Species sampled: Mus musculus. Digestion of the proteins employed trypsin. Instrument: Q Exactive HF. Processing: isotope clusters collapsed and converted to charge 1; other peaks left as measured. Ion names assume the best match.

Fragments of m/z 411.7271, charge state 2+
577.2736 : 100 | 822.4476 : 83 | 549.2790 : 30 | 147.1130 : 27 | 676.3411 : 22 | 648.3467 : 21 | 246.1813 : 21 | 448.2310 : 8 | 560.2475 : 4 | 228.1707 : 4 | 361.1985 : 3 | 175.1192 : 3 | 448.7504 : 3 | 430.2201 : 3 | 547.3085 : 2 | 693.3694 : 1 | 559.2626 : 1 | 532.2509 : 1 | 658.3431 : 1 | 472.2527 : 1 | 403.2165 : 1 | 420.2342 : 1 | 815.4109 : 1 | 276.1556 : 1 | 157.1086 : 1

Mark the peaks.
mz,ion
577.2736,b5
822.4476,precursor
549.2790,a5
147.1130,y1
676.3411,b6
648.3467,a6
246.1813,y2
448.2310,b4
560.2475,b5-NH3
228.1707,y2-H2O
361.1985,b3
430.2201,b4-H2O
559.2626,b5-H2O
403.2165,precursor-NH3++
420.2342,a4

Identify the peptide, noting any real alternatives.
#1 RGFSEVK | 99%